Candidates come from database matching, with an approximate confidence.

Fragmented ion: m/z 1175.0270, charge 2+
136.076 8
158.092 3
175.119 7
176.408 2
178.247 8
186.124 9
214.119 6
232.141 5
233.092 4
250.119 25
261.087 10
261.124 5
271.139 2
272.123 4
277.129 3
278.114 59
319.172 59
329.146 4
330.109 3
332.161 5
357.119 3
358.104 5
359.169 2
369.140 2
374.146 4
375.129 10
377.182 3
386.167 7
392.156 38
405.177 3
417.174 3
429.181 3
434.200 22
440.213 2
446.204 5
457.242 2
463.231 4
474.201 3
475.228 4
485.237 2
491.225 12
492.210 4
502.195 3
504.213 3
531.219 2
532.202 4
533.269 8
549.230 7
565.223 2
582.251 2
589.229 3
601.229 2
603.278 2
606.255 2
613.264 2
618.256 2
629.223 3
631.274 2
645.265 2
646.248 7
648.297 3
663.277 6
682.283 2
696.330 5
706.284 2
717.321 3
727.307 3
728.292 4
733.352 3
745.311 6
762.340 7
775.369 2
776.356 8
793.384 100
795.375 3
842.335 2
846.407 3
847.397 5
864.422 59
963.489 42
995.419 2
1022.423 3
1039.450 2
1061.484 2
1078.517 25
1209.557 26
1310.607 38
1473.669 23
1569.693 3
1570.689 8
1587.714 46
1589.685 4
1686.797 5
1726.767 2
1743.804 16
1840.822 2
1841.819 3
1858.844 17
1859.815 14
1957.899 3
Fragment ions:
immonium Y: 136.076
y1-NH3: 158.092
y1: 175.119
internal NV-CO: 186.124
internal NV: 214.119
y2: 232.141
a2: 250.119
b2-NH3: 261.087
internal PY: 261.124
internal GVN: 271.139
internal VN[Deamidated]G: 272.123
b2: 278.114
y3: 319.172
internal NVN[Deamidated]: 329.146
internal APY: 332.161
b3-H2O: 374.146
b3-NH3: 375.129
internal YNV: 377.182
internal NVN[Deamidated]G: 386.167
b3: 392.156
y4-NH3: 417.174
y4: 434.200
a4: 463.231
b4-NH3: 474.201
b4: 491.225
internal YNVN[Deamidated]: 492.210
y5: 533.269
b5-NH3: 589.229
b5: 606.255
b6-H2O: 645.265
b6-NH3: 646.248
b6: 663.277
y6: 696.330
b7-NH3: 745.311
b7: 762.340
y7-H2O: 775.369
y7-NH3: 776.356
y7: 793.384
y8-H2O: 846.407
y8-NH3: 847.397
y8: 864.422
y9: 963.489
b9-NH3: 1022.423
b9: 1039.450
y10-NH3: 1061.484
y10: 1078.517
y11: 1209.557
y12: 1310.607
y13: 1473.669
y14-H2O: 1569.693
y14-NH3: 1570.689
y14: 1587.714
y15: 1686.797
y16-NH3: 1726.767
y16: 1743.804
y17-H2O: 1840.822
y17-NH3: 1841.819
y17: 1858.844
y18: 1957.899
Possible identities:
1. NYNVN[Deamidated]GVNYTMDVAPYVDSGR (0.99)
Modifications: deamidation on N5 | Intensity explained: 86% | Cleavages seen: 19 of 20 | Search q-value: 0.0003 | Source protein: Copper amine oxidase-like protein (Moth_2343, Q2RG10)

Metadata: Sample from Moorella thermoacetica ATCC 39073. Sample conditions: strain: ATCC 39073. The digestion used trypsin. Instrument = Orbitrap Fusion Lumos; fragmentation = HCD.